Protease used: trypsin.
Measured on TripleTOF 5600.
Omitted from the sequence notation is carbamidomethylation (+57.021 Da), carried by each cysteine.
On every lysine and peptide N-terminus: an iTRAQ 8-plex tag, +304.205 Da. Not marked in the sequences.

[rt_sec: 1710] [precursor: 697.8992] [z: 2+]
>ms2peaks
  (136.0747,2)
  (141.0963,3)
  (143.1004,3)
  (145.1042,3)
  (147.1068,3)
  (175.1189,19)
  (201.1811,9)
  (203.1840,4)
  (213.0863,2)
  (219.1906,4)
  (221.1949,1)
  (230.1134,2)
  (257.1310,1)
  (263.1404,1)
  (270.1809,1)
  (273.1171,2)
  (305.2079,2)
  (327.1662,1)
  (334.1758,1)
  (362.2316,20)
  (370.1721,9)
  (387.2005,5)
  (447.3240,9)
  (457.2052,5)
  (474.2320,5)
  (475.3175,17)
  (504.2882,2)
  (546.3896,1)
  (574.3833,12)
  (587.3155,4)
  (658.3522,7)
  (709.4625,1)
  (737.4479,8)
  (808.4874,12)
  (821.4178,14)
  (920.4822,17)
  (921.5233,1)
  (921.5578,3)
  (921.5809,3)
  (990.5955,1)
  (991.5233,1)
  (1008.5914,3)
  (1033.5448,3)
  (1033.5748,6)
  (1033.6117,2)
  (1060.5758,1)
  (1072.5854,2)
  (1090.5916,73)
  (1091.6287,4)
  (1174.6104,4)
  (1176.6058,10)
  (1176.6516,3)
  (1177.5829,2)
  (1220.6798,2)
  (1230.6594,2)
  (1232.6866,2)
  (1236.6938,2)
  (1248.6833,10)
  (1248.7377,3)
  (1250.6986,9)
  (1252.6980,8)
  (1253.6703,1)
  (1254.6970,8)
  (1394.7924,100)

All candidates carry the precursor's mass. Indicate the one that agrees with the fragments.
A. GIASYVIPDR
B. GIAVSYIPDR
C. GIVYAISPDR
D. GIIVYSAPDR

C, that is, GIVYAISPDR.

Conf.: almost certain
Interpreted peaks:
imm. Y	136.07
y1	175.12
y2-NH3	273.12
int. VYA	334.18
b1	362.23
y3-NH3	370.17
y3	387.20
a2	447.32
y4-NH3	457.21
y4	474.23
b2	475.32
a3	546.39
b3	574.38
y5	587.32
y6	658.35
b4	737.45
b5	808.49
y7	821.42
y8	920.48
b6	921.58
b7-H2O	990.60
b7	1008.59
y9	1033.57
b9	1220.68
p	1394.79